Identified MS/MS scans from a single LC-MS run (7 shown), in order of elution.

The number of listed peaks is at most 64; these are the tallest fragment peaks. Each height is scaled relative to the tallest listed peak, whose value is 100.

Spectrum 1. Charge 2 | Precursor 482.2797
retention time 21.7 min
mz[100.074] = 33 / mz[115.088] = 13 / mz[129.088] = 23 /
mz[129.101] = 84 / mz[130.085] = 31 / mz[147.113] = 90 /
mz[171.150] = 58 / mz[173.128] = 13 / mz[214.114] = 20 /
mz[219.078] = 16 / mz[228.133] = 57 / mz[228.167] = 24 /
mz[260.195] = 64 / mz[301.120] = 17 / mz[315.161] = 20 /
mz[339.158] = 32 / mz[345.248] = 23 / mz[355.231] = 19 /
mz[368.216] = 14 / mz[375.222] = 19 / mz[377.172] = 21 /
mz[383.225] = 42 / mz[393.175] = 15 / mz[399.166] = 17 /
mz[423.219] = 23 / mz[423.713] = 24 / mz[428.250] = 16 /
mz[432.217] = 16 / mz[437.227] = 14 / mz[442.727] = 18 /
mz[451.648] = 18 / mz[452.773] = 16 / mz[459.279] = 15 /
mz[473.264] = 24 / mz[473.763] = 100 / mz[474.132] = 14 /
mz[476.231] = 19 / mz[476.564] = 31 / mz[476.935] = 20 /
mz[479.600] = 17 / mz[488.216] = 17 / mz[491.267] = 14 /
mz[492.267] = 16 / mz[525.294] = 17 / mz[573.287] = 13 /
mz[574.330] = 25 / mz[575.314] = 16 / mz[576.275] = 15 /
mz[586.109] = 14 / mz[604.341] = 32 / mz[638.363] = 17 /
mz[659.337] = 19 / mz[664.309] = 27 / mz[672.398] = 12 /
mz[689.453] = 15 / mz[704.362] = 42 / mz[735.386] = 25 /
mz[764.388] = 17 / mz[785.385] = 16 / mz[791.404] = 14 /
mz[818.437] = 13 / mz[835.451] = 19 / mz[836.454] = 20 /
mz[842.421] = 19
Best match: KGEIFELK - very strong
Precursor neutral mass: 962.545 Da
Fragment assignments: [(147.113, "y1"), (260.195, "y2"), (835.451, "y7"), (315.161, "b3"), (428.250, "b4"), (575.314, "b5"), (704.362, "b6"), (129.101, "y1-H2O"), (130.085, "y1-NH3"), (818.437, "y7-NH3"), (473.264, "precursor-H2O++"), (473.763, "precursor-NH3++"), (836.454, "y7 isotope")]

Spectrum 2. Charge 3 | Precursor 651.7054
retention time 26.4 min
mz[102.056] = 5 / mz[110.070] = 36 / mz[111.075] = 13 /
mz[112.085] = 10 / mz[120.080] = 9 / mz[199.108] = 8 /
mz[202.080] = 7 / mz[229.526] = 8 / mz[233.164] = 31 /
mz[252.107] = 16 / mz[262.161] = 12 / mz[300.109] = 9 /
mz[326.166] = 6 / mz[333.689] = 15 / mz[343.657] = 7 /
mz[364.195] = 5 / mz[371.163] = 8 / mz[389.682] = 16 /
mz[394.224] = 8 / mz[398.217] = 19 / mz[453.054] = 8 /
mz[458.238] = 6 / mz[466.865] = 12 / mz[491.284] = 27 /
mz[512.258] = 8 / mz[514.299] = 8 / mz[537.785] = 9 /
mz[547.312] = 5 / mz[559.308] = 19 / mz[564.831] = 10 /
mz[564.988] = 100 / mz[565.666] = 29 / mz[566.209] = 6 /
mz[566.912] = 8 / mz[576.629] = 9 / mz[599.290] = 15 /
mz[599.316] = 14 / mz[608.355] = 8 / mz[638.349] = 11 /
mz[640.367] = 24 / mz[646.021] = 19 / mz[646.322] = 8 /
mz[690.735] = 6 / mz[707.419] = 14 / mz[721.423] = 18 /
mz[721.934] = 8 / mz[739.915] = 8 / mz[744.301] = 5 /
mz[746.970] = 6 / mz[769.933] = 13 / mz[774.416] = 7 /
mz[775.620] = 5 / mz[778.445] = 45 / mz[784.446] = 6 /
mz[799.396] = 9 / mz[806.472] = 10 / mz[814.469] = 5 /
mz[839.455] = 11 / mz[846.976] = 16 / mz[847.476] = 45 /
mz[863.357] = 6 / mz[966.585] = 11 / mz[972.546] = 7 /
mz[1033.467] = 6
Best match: FLHNSILRPSLQASTLR - strong
Precursor neutral mass: 1952.094 Da
Fragment assignments: [(547.312, "y5"), (972.546, "y9"), (564.831, "y10++"), (721.423, "y13++"), (778.445, "y14++"), (846.976, "y15++"), (564.988, "y15+++"), (398.217, "b3"), (512.258, "b4"), (599.290, "b5"), (491.284, "b8++"), (769.933, "y14-NH3++"), (774.416, "b14-NH3++"), (233.164, "a2"), (646.021, "precursor-NH3+++"), (110.070, "imm H"), (112.085, "imm R-NH3"), (120.080, "imm F")]

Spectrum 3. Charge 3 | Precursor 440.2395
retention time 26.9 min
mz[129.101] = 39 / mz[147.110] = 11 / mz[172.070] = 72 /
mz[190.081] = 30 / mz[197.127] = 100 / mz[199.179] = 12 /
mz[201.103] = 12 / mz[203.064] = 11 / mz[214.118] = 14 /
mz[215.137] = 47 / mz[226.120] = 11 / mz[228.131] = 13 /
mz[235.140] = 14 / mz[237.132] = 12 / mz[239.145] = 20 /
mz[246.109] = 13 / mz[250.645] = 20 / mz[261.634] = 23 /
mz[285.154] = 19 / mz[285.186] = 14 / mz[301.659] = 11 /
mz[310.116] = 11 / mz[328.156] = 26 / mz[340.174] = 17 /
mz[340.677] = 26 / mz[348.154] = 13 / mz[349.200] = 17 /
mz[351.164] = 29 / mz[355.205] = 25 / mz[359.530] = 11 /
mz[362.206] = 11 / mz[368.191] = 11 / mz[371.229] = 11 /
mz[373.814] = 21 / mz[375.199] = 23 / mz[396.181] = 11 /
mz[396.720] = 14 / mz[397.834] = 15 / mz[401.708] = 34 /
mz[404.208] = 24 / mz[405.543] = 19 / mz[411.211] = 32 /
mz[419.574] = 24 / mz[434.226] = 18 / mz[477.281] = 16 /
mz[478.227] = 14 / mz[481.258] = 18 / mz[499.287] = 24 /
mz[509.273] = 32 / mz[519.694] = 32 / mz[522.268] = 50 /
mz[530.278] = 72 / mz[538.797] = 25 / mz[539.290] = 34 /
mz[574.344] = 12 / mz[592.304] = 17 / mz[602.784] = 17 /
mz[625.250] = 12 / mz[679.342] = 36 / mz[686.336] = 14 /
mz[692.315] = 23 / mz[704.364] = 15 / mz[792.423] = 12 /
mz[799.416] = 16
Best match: EIGNIISDAMKK - strong
Precursor neutral mass: 1317.697 Da
Fragment assignments: [(477.281, "y4"), (239.145, "y4++"), (592.304, "y5"), (679.342, "y6"), (340.174, "y6++"), (792.423, "y7"), (396.720, "y7++"), (538.797, "y10++"), (359.530, "y10+++"), (129.101, "y1-H2O"), (530.278, "y10-NH3++"), (396.181, "b4-H2O"), (509.273, "b5-H2O"), (215.137, "a2"), (285.154, "int IGN")]

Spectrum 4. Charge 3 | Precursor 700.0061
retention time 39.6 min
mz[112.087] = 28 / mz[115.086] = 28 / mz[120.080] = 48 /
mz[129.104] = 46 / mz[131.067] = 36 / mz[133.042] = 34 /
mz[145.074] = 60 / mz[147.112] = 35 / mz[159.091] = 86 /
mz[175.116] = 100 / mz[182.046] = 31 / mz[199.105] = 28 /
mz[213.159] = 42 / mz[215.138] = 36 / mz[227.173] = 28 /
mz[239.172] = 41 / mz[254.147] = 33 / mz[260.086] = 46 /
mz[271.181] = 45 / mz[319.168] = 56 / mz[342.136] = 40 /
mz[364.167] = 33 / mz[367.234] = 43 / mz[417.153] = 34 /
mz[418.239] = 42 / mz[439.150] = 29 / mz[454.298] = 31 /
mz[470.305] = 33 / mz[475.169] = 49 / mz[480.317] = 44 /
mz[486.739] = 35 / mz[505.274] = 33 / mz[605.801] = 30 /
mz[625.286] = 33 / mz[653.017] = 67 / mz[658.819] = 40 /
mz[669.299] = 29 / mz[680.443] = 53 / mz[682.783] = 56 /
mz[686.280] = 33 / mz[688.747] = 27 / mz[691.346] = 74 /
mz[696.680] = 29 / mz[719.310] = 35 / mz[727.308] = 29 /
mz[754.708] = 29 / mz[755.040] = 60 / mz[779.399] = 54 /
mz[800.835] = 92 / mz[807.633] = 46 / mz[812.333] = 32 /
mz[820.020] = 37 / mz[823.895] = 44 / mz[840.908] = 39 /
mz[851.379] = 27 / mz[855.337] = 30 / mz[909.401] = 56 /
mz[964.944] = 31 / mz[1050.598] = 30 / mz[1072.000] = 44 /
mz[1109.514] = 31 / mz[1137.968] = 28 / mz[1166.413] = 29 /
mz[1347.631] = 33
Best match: GLTLLFASGDSGAGC[Carbamidomethyl]WSVSGR - strong
Precursor neutral mass: 2096.996 Da
Fragment assignments: [(175.116, "y1"), (319.168, "y3"), (418.239, "y4"), (505.274, "y5"), (691.346, "y6"), (851.379, "y7"), (727.308, "y15++"), (800.835, "y16++"), (682.783, "y14-H2O++"), (254.147, "b3-H2O"), (367.234, "b4-H2O"), (480.317, "b5-H2O"), (260.086, "int SGD"), (475.169, "int AGC[Carbamidomethyl]W"), (112.087, "imm R-NH3"), (120.080, "imm F"), (133.042, "imm C(cam)"), (159.091, "imm W")]

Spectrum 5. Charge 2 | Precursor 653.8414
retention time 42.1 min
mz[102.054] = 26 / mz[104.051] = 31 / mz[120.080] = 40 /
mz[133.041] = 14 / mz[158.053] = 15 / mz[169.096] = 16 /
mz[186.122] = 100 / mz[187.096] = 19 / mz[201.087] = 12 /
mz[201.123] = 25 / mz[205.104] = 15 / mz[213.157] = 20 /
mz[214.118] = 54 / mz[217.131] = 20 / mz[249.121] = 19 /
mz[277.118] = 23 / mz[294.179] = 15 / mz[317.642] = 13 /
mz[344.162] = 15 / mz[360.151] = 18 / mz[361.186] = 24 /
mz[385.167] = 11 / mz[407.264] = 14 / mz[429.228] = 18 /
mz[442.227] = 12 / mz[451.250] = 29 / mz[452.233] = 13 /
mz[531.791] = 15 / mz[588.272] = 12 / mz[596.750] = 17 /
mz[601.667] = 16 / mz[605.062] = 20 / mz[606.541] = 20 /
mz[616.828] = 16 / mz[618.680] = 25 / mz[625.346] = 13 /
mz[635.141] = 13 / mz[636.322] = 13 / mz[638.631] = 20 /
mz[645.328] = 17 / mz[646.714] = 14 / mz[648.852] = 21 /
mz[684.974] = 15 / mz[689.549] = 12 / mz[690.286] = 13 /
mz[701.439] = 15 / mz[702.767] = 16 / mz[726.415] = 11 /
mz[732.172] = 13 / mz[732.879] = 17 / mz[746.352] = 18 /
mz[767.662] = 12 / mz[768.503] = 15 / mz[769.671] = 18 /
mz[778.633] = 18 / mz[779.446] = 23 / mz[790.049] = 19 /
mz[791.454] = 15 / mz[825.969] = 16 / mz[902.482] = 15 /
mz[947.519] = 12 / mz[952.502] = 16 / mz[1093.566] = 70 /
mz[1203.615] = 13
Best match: NVFTQFYIFK - strong
Precursor neutral mass: 1305.668 Da
Fragment assignments: [(294.179, "y2"), (407.264, "y3"), (1093.566, "y8"), (214.118, "b2"), (361.186, "b3"), (344.162, "b3-NH3"), (186.122, "a2"), (645.328, "precursor-NH3++"), (120.080, "imm F")]

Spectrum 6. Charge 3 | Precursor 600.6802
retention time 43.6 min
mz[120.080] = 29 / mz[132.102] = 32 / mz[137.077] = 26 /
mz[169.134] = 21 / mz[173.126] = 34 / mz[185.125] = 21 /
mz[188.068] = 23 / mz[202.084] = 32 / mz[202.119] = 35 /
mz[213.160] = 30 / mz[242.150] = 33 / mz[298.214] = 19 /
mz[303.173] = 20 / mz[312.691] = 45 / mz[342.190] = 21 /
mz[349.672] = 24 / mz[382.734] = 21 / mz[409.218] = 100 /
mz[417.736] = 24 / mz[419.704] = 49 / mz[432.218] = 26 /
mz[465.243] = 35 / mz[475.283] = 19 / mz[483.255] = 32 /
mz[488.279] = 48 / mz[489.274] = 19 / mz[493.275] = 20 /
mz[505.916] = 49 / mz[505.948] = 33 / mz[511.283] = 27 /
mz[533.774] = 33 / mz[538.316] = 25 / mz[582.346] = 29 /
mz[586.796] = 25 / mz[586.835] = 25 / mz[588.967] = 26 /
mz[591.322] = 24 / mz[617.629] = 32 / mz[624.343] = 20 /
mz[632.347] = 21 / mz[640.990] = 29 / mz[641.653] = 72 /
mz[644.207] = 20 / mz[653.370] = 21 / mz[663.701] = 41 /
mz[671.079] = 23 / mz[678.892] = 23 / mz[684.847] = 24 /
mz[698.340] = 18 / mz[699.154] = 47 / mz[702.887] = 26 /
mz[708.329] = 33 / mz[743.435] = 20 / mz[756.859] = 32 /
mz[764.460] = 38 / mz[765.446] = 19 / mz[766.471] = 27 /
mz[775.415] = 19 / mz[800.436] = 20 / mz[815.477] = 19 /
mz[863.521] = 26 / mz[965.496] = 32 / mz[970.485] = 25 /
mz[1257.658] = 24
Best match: ALLVEPVINSYLLAER - strong
Precursor neutral mass: 1799.019 Da
Fragment assignments: [(488.279, "y4"), (965.496, "y8"), (483.255, "y8++"), (185.125, "b2"), (298.214, "b3"), (1257.658, "y11-NH3")]

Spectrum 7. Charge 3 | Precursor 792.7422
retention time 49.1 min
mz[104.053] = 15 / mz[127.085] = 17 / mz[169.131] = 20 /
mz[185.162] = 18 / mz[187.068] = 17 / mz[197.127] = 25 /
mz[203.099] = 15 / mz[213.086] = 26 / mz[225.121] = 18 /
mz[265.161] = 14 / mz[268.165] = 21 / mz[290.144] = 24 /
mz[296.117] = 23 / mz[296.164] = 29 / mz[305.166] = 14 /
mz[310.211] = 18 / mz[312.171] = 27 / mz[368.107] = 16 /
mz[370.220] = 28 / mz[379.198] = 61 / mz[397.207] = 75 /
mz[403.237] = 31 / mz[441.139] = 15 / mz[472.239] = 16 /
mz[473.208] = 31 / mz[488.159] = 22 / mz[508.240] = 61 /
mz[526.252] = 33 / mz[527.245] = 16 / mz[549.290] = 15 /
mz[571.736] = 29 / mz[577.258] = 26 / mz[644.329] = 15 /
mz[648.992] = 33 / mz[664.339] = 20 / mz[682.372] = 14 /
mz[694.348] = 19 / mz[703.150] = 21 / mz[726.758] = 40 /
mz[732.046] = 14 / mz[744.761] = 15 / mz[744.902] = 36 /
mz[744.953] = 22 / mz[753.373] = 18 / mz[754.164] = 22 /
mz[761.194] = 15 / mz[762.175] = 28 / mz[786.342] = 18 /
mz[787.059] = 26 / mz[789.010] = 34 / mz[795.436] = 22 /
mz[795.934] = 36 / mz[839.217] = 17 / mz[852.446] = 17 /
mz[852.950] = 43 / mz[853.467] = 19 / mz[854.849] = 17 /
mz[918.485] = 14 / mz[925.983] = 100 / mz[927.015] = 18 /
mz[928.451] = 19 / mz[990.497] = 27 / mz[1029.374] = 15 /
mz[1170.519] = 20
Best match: [Gln->pyro-Glu]-QALTEFNTAIQEIVVTHWHR - strong
Precursor neutral mass: 2375.205 Da
Fragment assignments: [(744.902, "y12++"), (795.436, "y13++"), (852.446, "y14++"), (925.983, "y15++"), (990.497, "y16++"), (732.046, "y18+++"), (296.164, "b3"), (397.207, "b4"), (526.252, "b5"), (644.329, "y10-NH3++"), (379.198, "b4-H2O"), (508.240, "b5-H2O"), (268.165, "a3"), (787.059, "precursor-NH3+++"), (795.934, "y13++ isotope")]

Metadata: The sample is from Homo sapiens. Proteomic effects of CRISPR/Cas9-mediated POR knockdown in the human hepatic cell line HepaRG were studied. Two independent POR knockdown lines were compared with a vector control line using label-free LC-MS/MS, with three biological replicates each. The sample: strain: HepaRG; material: differentiated HepaRG cells. The peptides come from proteins digested with trypsin. For these measurements the instrument was 6550 iFunnel Q-TOF LC/MS.